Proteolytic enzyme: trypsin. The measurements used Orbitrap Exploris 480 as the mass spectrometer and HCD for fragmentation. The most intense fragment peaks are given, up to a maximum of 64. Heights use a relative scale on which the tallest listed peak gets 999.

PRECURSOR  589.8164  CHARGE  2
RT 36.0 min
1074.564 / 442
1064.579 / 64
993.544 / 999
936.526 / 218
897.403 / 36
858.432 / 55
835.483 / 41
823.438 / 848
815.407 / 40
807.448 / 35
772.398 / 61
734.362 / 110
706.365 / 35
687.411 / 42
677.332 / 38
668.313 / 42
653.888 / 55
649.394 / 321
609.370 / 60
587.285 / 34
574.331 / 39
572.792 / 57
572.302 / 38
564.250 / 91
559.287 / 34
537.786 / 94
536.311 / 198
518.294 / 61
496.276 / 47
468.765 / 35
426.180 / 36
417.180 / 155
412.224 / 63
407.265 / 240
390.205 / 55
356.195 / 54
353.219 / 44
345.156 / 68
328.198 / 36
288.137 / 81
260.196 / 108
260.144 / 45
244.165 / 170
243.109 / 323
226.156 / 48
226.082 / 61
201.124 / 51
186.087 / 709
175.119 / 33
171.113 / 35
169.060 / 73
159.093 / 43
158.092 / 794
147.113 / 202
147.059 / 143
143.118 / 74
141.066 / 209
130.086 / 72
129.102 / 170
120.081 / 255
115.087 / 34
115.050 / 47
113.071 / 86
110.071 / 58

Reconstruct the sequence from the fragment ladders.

The precursor sits at m/z 589.8164 with charge 2+, so the neutral mass is 1177.618 Da.

Take water plus a proton (19.018) as the start and read the y series from the C-terminus:
y1 147.113: +128.095 = K
y2 260.196: +113.083 = L/I
y3 407.265: +147.069 = F
y4 536.311: +129.046 = E
y5 649.394: +113.083 = L/I
y 823.438: +174.044 = perhaps A + C (order unknown)
y 936.526: +113.088 = L/I
y 993.544: +57.018 = G
y 1064.579: +71.035 = A
The whole peptide (MH+) lies 114.05 above the last y ion, matching N

Beginning at a proton (1.007), read the b ions from the N-terminus:
b2 186.087: +185.080 = perhaps A + N, or G + Q (order unknown)
b3 243.109: +57.022 = G
b4 356.195: +113.086 = L/I

These singly charged ions give only part of the sequence: NAGL<174.044>LEFLK. Leu and Ile weigh the same, so both are written L.

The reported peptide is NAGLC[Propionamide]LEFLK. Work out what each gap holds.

C[Propionamide] weighs 174.046, for the gap of 174.044.
Calculated mass 1177.617 Da; observed 1177.618 Da.

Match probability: 90%
Peak assignments: immonium F 120.08, y(1)-H2O+ 129.10, y(1)-NH3+ 130.09, internal GL-CO 143.12, y(1)+ 147.11, a(2)+ 158.09, b(2)-NH3+ 169.06, internal GL 171.11, b(2)+ 186.09, b(3)-NH3+ 226.08, b(3)+ 243.11, internal LC[Propionamide]-CO 260.14, y(2)+ 260.20, internal LC[Propionamide] 288.14, a(4)+ 328.20, internal GLC[Propionamide] 345.16, b(4)+ 356.20, internal LEF 390.21, y(3)+ 407.27, y(6)++ 412.22, internal C[Propionamide]LE 417.18, y(7)++ 468.77, y(4)-H2O+ 518.29, y(4)+ 536.31, internal C[Propionamide]LEF 564.25, y(5)+ 649.39, y(6)+ 823.44, y(7)+ 936.53, y(8)+ 993.54, y(9)+ 1064.58